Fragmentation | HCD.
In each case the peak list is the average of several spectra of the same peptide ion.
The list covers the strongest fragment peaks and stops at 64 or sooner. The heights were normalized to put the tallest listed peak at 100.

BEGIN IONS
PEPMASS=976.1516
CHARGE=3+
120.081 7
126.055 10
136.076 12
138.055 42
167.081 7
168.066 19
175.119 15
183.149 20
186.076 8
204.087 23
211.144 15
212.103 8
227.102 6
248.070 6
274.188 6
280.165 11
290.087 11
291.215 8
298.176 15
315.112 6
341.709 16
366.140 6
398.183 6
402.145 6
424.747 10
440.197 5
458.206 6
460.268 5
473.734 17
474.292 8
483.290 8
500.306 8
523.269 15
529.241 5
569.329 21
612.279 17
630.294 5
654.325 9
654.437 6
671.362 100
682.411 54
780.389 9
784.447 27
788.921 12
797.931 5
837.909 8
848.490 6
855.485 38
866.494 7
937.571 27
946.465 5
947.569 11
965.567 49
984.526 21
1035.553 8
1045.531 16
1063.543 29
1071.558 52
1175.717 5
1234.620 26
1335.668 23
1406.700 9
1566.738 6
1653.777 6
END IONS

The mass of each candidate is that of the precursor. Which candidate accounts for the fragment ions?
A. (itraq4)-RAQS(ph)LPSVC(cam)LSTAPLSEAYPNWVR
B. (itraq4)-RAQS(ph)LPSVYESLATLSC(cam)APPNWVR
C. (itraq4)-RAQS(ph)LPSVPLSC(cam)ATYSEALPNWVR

Option C: (itraq4)-RAQS(ph)LPSVPLSC(cam)ATYSEALPNWVR.

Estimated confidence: 0.99
Peaks accounted for: y5 at 671.362, b5-H3PO4 at 682.411, y9 at 1071.558, b8-H3PO4 at 965.567, y7 at 855.485, b8 at 1063.543, y6 at 784.447, y10 at 1234.620, y11 at 1335.668, y8 at 984.526, b4-H3PO4 at 569.329, int. LP-CO at 183.149, b7-H2O^2+ at 473.734, b8-H2O at 1045.531, b5-H3PO4^2+ at 341.709, y1 at 175.119, int. LP at 211.144, b8-H2O^2+ at 523.269, int. LPS at 298.176, Imm-Y at 136.076, int. LPS-H2O at 280.165, b5 at 780.389, y12 at 1406.700, int. PN at 212.103, b3 at 500.306, b14-H2O^2+ at 837.909, a8 at 1035.553, b7-H3PO4 at 866.494, int. PNW at 398.183, y13 at 1566.738, y14 at 1653.777, int. PLSC(cam) at 458.206, y2 at 274.188, int. SC(cam) at 248.070, b7-H2O at 946.465, y3 at 460.268, int. PLSC(cam)A at 529.241, b14-H3PO4^2+ at 797.931, int. PLSC(cam)AT at 630.294